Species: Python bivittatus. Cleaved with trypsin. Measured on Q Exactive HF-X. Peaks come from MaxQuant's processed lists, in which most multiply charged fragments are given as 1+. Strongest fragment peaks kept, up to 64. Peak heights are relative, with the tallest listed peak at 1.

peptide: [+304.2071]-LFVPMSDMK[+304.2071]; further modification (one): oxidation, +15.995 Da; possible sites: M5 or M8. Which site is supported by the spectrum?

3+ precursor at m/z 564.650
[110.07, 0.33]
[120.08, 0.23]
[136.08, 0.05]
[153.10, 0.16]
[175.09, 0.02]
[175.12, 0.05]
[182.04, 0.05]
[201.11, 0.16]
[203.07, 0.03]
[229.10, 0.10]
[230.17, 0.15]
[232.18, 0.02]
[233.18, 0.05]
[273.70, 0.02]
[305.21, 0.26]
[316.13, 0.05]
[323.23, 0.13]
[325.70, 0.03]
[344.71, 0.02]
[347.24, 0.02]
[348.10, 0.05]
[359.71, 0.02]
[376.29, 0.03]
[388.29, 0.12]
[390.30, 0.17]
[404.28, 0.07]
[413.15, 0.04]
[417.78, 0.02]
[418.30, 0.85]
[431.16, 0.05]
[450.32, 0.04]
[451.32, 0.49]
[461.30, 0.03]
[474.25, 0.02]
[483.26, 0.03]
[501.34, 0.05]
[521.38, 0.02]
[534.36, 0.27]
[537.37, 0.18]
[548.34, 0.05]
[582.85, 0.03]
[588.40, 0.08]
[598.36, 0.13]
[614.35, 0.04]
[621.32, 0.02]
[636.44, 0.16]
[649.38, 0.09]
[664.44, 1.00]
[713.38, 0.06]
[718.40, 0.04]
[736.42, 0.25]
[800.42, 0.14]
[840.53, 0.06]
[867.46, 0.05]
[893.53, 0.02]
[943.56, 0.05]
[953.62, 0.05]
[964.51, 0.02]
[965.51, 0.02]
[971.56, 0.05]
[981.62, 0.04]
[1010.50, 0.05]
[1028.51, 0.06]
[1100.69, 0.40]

On the basis of y2 at 598.36, y3 at 713.38 and y4 at 800.42, the site that fits is M8, not M5. M8 bears the modification, and the peptide is [+304.2071]-LFVPMSDM[+15.9949]K[+304.2071].

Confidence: 99%
Peaks accounted for:
664.44 → b3
418.30 → b1
451.32 → y1
534.36 → y2-CH4SO
305.21 → whole tag
736.42 → y4-CH4SO
120.08 → imm(F)
537.37 → a2
390.30 → a1
636.44 → a3
201.11 → int PM-CO
800.42 → y4
598.36 → y2
229.10 → int PM
649.38 → y3-CH4SO
713.38 → y3
1028.51 → y6
316.13 → int PMS
1010.50 → y6-H2O
867.46 → y5-CH4SO
431.16 → int PMSD
203.07 → int SD
965.51 → y6-CH4SO iso1
964.51 → y6-CH4SO